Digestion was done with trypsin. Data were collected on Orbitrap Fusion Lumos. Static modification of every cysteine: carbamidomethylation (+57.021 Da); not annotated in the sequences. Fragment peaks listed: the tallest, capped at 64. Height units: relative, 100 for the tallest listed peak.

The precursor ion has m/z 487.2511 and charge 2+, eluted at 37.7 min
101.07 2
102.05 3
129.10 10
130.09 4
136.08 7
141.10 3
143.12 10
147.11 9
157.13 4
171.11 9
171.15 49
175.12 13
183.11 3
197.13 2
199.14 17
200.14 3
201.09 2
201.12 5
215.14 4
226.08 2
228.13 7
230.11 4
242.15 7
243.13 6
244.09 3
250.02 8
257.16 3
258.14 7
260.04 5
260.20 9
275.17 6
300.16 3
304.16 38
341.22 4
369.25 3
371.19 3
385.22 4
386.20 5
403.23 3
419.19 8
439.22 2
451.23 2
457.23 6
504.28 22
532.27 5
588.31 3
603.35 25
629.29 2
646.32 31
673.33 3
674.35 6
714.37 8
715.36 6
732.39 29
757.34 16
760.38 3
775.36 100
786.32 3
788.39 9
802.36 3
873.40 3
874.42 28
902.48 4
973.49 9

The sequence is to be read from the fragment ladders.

The 2+ precursor at m/z 487.2511 corresponds to a neutral mass of 972.488 Da.

y-ion ladder, read starting at the C-terminus, from H2O plus a proton (19.018):
y1 175.12: +156.10 = R
y2 304.16: +129.04 = E
y3 419.19: +115.03 = D
y4 532.27: +113.08 = L/I
y5 646.32: +114.05 = N
y6 775.36: +129.04 = E
y7 874.42: +99.06 = V
Gap between the last y ion and the whole peptide (MH+): 99.07 = V

Spectrum assigned to VVENLDER (calc. 972.488 Da). Caveat: nothing in these steps tells L from I.

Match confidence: almost certain
Marked peaks: 102.05 E immonium, 171.15 a2, 175.12 y1, 199.14 b2, 200.14 int(NL-CO), 226.08 int(EN-H2O), 228.13 int(NL), 244.09 int(EN), 304.16 y2, 419.19 y3, 532.27 y4, 629.29 y5-NH3, 646.32 y5, 757.34 y6-H2O, 775.36 y6, 874.42 y7, 973.49 prec
Probable second peptide in the scan: VAEYAYEK, charge 2, m/z 486.74; its peaks: 147.11 y1, 171.11 b2, 300.16 b3, 439.22 y3, 802.36 y6, 873.40 y7